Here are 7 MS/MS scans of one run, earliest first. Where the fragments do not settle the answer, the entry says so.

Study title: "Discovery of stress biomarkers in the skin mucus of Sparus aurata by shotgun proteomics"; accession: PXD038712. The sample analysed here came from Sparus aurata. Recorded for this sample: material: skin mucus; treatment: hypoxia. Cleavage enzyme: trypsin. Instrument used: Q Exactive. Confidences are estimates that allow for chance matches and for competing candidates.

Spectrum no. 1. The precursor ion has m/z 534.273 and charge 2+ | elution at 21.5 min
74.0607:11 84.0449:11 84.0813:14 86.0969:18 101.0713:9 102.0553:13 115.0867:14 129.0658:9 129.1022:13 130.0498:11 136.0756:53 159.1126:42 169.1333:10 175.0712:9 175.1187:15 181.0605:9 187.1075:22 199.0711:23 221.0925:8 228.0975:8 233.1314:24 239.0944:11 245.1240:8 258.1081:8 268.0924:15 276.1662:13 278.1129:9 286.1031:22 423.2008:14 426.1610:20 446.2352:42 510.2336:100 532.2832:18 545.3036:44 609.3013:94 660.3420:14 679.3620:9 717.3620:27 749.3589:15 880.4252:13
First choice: M[Oxidation]LQASSISSK
ID confidence: 0.60
Observed mass: 1066.531 Da
Fragment assignments: 233.1314 a(2), 86.0969 L/I immonium, 84.0813 K-NH3 immonium, 129.1022 y(1)-H2O, 84.0449 Q-NH3 immonium, 679.3620 y(7), 101.0713 Q immonium

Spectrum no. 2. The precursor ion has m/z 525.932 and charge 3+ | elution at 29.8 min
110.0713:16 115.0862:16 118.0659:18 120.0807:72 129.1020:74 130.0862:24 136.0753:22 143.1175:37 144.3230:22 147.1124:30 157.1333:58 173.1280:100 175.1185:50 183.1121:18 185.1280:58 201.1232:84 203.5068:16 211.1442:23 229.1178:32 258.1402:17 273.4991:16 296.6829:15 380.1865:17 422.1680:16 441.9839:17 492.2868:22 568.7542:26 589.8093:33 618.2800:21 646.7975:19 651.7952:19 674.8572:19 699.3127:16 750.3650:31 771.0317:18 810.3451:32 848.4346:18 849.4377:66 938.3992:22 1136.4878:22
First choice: LAVGVVEQSRDC[Carbamidomethyl]DK
ID confidence: 0.90
Mods: carbamidomethylation on C12
Protein's organism: Sparus aurata
Observed mass: 1574.774 Da
Residues whose order the peaks leave open: L1-A2, V6-D11, C12-D13
Fragment assignments: 129.1020 y(1)-H2O, 157.1333 a(2), 185.1280 b(2), 147.1124 y(1), 568.7542 y(9)++, 130.0862 y(1)-NH3, 1136.4878 y(9), 618.2800 y(10)++, 646.7975 y(11)++, 422.1680 y(3)

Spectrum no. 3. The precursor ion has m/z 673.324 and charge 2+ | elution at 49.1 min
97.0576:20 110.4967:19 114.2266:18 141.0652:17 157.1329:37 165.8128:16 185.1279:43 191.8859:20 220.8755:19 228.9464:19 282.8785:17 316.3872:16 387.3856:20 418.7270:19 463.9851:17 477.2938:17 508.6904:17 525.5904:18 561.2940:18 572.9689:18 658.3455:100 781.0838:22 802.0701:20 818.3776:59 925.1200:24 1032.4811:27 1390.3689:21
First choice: LAEDVC[Carbamidomethyl]PGITDR
ID confidence: 0.90
Mods: carbamidomethylation on C6
Protein's organism: Sparus aurata
Observed mass: 1344.633 Da
Residues whose order the peaks leave open: L1-A2, D4-V5, G8-R12
Fragment assignments: 658.3455 y(6), 818.3776 y(7), 185.1279 b(2), 157.1329 a(2), 1032.4811 y(9), 561.2940 y(5)

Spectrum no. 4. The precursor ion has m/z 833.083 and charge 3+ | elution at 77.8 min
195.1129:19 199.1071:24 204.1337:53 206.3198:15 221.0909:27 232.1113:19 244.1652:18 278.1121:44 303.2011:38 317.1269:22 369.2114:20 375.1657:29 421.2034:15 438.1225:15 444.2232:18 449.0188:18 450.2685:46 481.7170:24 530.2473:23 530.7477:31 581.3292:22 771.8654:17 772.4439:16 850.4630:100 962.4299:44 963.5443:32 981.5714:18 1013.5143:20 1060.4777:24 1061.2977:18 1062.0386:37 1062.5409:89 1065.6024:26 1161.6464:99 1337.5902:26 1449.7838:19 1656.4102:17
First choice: YGGPPPESAHSGAQPTIGTEIFVGK
ID confidence: 0.90
Mods: none
Protein's organism: Sparus aurata
Observed mass: 2496.227 Da
Residues whose order the peaks leave open: Y1-G2, P6-Q14, P15-T16, G18-I21, G24-K25
Fragment assignments: 850.4630 y(8), 1161.6464 y(11), 1062.5409 y(21)++ iso1, 204.1337 y(2), 450.2685 y(4), 278.1121 b(3), 303.2011 y(3), 1062.0386 y(21)++, 963.5443 y(9), 375.1657 b(4), 221.0909 b(2), 199.1071 PT internal, 581.3292 y(11)++, 369.2114 PTIG internal, 1013.5143 y(20)++, 195.1129 PP internal, 421.2034 PPPE internal

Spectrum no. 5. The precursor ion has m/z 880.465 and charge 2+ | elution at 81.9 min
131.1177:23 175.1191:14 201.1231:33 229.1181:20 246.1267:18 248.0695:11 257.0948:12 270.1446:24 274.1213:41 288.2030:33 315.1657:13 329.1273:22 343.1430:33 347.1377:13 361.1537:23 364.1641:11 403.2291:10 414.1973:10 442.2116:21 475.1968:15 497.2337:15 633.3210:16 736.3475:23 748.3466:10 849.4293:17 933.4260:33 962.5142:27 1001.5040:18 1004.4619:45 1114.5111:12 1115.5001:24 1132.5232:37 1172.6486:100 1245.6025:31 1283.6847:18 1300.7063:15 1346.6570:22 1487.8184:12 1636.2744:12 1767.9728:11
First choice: IC[Carbamidomethyl]SVQPILLAQSESSK
ID confidence: 0.90
Mods: carbamidomethylation on C2
Protein's organism: Sparus aurata
Observed mass: 1758.915 Da
Residues whose order the peaks leave open: I1-C2, P6-I7, A10-K16
Fragment assignments: 1172.6486 y(11), 274.1213 b(2), 343.1430 b(3)-H2O, 962.5142 y(9), 361.1537 b(3), 736.3475 y(7), 329.1273 C[Carbamidomethyl]SV-H2O internal, 442.2116 b(4)-H2O, 1283.6847 y(12)-NH3, 246.1267 a(2), 849.4293 y(8), 475.1968 C[Carbamidomethyl]SVQ internal, 1300.7063 y(12), 315.1657 SVQ internal, 347.1377 C[Carbamidomethyl]SV internal
Probable co-eluting peptide: DLGQTIQAANDTEDLR/2 at m/z 880.43, with 175.1191 y(1), 229.1181 b(2), 288.2030 y(2), 403.2291 y(3), 414.1973 b(4), 633.3210 y(5), 748.3466 y(6), 933.4260 y(8), 1004.4619 y(9), 1132.5232 y(10), 1245.6025 y(11), 1346.6570 y(12)

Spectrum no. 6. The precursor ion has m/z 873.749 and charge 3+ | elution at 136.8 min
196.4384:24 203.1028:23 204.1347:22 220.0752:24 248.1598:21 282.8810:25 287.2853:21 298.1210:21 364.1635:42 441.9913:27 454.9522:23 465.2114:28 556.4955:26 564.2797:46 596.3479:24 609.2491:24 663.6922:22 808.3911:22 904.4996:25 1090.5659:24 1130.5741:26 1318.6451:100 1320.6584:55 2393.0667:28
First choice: C[Carbamidomethyl]SNDSVLAAVFHPMDANLIVTC[Carbamidomethyl]GK
ID confidence: 0.90
Mods: carbamidomethylation on C1 and carbamidomethylation on C22
Protein's organism: Sparus aurata
Observed mass: 2618.225 Da
Residues whose order the peaks leave open: C1-H12, P13-A16, N17-I19, G23-K24
Fragment assignments: 1318.6451 y(12), 564.2797 y(5), 364.1635 y(3), 465.2114 y(4), 904.4996 y(8), 220.0752 a(2), 204.1347 y(2)

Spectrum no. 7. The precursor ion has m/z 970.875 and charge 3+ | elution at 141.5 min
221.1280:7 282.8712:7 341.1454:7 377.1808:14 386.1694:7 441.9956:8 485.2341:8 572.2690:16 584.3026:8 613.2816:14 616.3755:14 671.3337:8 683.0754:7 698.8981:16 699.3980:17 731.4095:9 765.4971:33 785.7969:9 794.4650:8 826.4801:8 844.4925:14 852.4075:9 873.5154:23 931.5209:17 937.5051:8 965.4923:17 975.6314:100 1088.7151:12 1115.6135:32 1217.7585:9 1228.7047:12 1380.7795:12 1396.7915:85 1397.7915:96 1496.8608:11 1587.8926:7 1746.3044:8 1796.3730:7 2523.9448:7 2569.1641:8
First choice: TFQLQLLSPSSNVVPALNQGTVTQVIR
ID confidence: 0.90
Mods: none
Protein's organism: Sparus aurata
Observed mass: 2909.603 Da
Residues whose order the peaks leave open: T1-Q3, L4-L6, P9-S10, S11-V14, P15-A16, L17-Q19, G20-V22, T23-R27
Fragment assignments: 1397.7915 y(13) iso1, 1396.7915 y(13), 1115.6135 b(10), 873.5154 y(8), 699.3980 y(13)++ iso1, 931.5209 b(8), 698.8981 y(13)++, 844.4925 b(7), 377.1808 b(3), 616.3755 y(5), 1228.7047 y(11), 731.4095 b(6), 584.3026 PSSNVV internal, 485.2341 PSSNV internal, 826.4801 b(7)-H2O, 386.1694 PSSN internal, 221.1280 a(2)